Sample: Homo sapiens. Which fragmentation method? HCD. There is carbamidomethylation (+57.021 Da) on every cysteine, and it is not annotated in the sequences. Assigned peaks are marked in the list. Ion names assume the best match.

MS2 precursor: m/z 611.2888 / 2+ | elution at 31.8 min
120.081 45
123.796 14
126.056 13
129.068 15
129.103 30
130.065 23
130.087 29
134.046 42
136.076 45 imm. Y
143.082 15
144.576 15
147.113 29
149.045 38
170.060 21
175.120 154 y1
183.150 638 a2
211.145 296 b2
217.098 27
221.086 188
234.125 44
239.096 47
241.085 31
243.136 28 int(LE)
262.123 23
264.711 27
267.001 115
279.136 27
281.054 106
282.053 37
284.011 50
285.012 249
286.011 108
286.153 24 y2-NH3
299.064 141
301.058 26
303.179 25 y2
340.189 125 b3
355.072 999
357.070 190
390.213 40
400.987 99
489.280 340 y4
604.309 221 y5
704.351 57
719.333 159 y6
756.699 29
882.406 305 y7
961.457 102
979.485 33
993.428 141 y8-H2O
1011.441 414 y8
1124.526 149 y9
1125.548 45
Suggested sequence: PLEYDDSVQR, fairly high, 90%
Calculated monoisotopic mass: 1220.5673 Da | Precursor error: -3.5 ppm | Backbone bonds with an ion: 8 of 9 | Protein: Angiopoietin-2 (ANGPT2, O15123) | Protein's organism: Homo sapiens